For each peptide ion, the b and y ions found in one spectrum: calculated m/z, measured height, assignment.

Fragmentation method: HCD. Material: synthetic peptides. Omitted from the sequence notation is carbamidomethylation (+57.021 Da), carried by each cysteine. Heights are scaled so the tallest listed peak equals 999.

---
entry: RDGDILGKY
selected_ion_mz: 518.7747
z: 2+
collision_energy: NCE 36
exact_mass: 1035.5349
mz: [182.081, 272.135, 310.176, 329.157, 367.198, 444.184, 480.282, 557.268, 670.352, 727.373, 855.468]
RelativeIntensity: [90, 30, 130, 10, 100, 999, 10, 619, 579, 669, 110]
annotation: ["y1", "b2", "y2", "b3", "y3", "b4", "y4", "b5", "b6", "b7", "b8"]

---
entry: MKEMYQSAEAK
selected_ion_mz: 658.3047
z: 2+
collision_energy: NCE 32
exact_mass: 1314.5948
mz: [147.113, 218.150, 260.143, 347.193, 389.185, 418.230, 505.262, 520.226, 592.784, 633.320, 683.289, 796.384, 811.348, 898.380, 927.424, 969.417, 1056.467, 1098.459, 1169.497, 1184.562]
RelativeIntensity: [170, 380, 390, 110, 440, 130, 300, 70, 420, 210, 50, 450, 40, 20, 539, 30, 999, 60, 20, 100]
annotation: ["y1", "y2", "b2", "y3", "b3", "y4", "y5", "b4", "y10^2", "y6", "b5", "y7", "b6", "b7", "y8", "b8", "y9", "b9", "b10", "y10"]

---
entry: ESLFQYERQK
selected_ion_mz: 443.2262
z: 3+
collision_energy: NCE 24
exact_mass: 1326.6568
mz: [147.113, 217.082, 280.661, 362.193, 426.222, 431.272, 499.756, 556.298, 560.315, 599.814, 723.378, 851.437]
RelativeIntensity: [10, 10, 10, 190, 360, 20, 999, 210, 30, 70, 70, 20]
annotation: ["y1", "b2", "y4^2", "y5^2", "y6^2", "y3", "y7^2", "y8^2", "y4", "y9^2", "y5", "y6"]

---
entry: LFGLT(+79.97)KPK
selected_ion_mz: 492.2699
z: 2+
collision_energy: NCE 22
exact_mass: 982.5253
mz: [147.113, 244.166, 261.160, 318.181, 362.194, 372.261, 431.265, 435.728, 553.275, 666.359, 723.380, 740.374, 870.448]
RelativeIntensity: [20, 80, 420, 80, 130, 70, 30, 470, 50, 20, 999, 50, 160]
annotation: ["y1", "y2", "b2", "b3", "y6^2", "y3", "b4", "y7^2", "y4", "y5", "y6", "b6", "y7"]

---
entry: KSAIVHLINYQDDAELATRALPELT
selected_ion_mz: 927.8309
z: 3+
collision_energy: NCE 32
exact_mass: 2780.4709
mz: [120.066, 216.134, 233.150, 287.171, 318.695, 362.192, 375.237, 400.255, 431.779, 459.245, 488.801, 499.324, 570.332, 572.329, 634.362, 636.383, 691.875, 784.907, 799.467, 849.428, 862.551, 900.515, 905.970, 941.489, 971.552, 976.594, 1070.063, 1084.636, 1105.582, 1139.657, 1162.124, 1213.679, 1275.172, 1284.716, 1399.743, 1497.770, 1514.770]
RelativeIntensity: [180, 50, 380, 30, 100, 40, 90, 130, 50, 999, 210, 270, 80, 60, 100, 390, 110, 150, 80, 190, 270, 170, 90, 70, 390, 130, 90, 230, 230, 140, 799, 140, 260, 80, 40, 30, 40]
annotation: ["y1", "b2", "y2", "b3", "b6^2", "y3", "b7^2", "b4", "b8^2", "y4", "b9^2", "b5", "b10^2", "y5", "b11^2", "b6", "b12^2", "b14^2", "y7", "b15^2", "b8", "y8", "b16^2", "b17^2", "y9", "b9", "b19^2", "y10", "b20^2", "b10", "b21^2", "y11", "b23^2", "y12", "y13", "b13", "y14"]

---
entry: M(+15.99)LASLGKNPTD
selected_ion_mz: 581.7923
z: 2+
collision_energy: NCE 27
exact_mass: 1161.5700
mz: [134.045, 235.092, 261.127, 332.164, 416.223, 419.196, 446.188, 464.750, 515.273, 532.280, 574.283, 589.301, 631.305, 717.396, 744.389, 831.421, 902.458, 1015.542]
RelativeIntensity: [50, 50, 999, 579, 40, 180, 160, 80, 210, 80, 70, 30, 629, 60, 240, 909, 410, 40]
annotation: ["y1", "y2", "b2", "b3", "b8^2", "b4", "y4", "b9^2", "b10^2", "b5", "y5", "b6", "y6", "b7", "y7", "y8", "y9", "y10"]

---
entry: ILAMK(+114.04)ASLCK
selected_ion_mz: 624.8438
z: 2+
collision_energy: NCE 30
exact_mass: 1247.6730
mz: [147.113, 227.175, 298.213, 307.143, 410.721, 420.228, 476.241, 507.260, 511.760, 568.302, 578.297, 671.391, 742.428, 820.435, 942.544, 951.475, 1022.512, 1102.575, 1135.596]
RelativeIntensity: [60, 370, 210, 130, 40, 60, 150, 180, 330, 190, 280, 40, 30, 300, 20, 300, 999, 20, 100]
annotation: ["y1", "b2", "b3", "y2", "y6^2", "y3", "y7^2", "y4", "y8^2", "y9^2", "y5", "b5", "b6", "y6", "b8", "y7", "y8", "b9", "y9"]

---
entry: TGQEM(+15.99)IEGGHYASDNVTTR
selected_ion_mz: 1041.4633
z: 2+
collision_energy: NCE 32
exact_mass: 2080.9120
mz: [175.119, 287.135, 377.214, 416.178, 476.283, 563.213, 590.326, 639.297, 676.297, 703.818, 705.353, 760.360, 792.385, 805.340, 833.878, 863.422, 898.399, 1026.485, 1056.442, 1163.544, 1220.565, 1277.587, 1290.542, 1406.630, 1519.714]
RelativeIntensity: [127, 145, 272, 164, 73, 218, 545, 54, 109, 73, 164, 145, 381, 73, 145, 436, 91, 563, 109, 291, 327, 999, 91, 726, 309]
annotation: ["y1", "b3", "y3", "b4", "y4", "b5", "y5", "y12^2", "b6", "y13^2", "y6", "y14^2", "y7", "b7", "y15^2", "y8", "y16^2", "y9", "b10", "y10", "y11", "y12", "b12", "y13", "y14"]

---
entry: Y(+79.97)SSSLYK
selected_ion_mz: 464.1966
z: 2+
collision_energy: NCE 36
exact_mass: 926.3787
mz: [147.113, 310.176, 331.069, 418.101, 423.260, 510.292, 597.324, 684.356]
RelativeIntensity: [649, 999, 240, 60, 180, 190, 450, 440]
annotation: ["y1", "y2", "b2", "b3", "y3", "y4", "y5", "y6"]

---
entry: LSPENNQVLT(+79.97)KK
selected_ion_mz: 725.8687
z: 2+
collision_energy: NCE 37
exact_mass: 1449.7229
mz: [147.113, 201.123, 275.208, 456.222, 625.811]
RelativeIntensity: [999, 480, 559, 310, 390]
annotation: ["y1", "b2", "y2", "y3", "y10^2"]

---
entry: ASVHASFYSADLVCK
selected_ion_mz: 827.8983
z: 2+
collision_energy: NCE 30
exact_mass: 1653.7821
mz: [147.113, 307.143, 395.204, 406.212, 466.241, 519.296, 553.273, 568.754, 634.323, 699.330, 700.341, 705.360, 748.864, 792.392, 863.405, 950.437, 955.455, 1021.474, 1102.524, 1136.501, 1189.556, 1249.585, 1260.593, 1348.653, 1397.652]
RelativeIntensity: [170, 999, 490, 220, 500, 250, 170, 150, 140, 739, 110, 120, 120, 280, 160, 60, 250, 30, 230, 450, 669, 230, 589, 200, 110]
annotation: ["y1", "y2", "b4", "y3", "b5", "y4", "b6", "b11^2", "y5", "y12^2", "b7", "y6", "y13^2", "y7", "b8", "b9", "y8", "b10", "y9", "b11", "y10", "b12", "y11", "b13", "y12"]

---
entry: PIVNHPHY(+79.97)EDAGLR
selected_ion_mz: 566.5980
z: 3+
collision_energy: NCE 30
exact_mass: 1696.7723
mz: [175.119, 211.144, 310.213, 416.262, 520.714, 561.314, 569.240, 637.769, 641.766, 660.331, 694.791, 705.796, 744.325, 800.867, 903.361, 1040.420, 1137.472]
RelativeIntensity: [90, 240, 20, 270, 110, 40, 400, 130, 40, 40, 260, 40, 999, 450, 150, 90, 410]
annotation: ["y1", "b2", "b3", "y4", "y8^2", "b5", "y9^2", "y10^2", "b10^2", "y6", "y11^2", "b12^2", "y12^2", "y13^2", "y7", "y8", "y9"]

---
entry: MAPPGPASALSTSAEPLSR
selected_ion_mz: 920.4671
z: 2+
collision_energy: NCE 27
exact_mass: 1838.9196
mz: [472.288, 770.902, 819.428, 1540.797]
RelativeIntensity: [10, 20, 999, 20]
annotation: ["y4", "y16^2", "y17^2", "y16"]

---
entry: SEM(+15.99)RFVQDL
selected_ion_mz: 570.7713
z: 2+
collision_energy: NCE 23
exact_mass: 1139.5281
mz: [132.102, 217.082, 247.129, 334.147, 364.117, 375.187, 383.681, 447.711, 462.734, 474.256, 505.224, 520.218, 527.255, 621.324, 667.287, 766.355, 777.425, 894.414, 924.461, 1009.441]
RelativeIntensity: [150, 200, 709, 20, 20, 330, 80, 330, 30, 50, 889, 70, 10, 20, 190, 999, 60, 919, 220, 300]
annotation: ["y1", "b2", "y2", "b5^2", "b3", "y3", "b6^2", "b7^2", "y7^2", "y4", "b8^2", "b4", "y8^2", "y5", "b5", "b6", "y6", "b7", "y7", "b8"]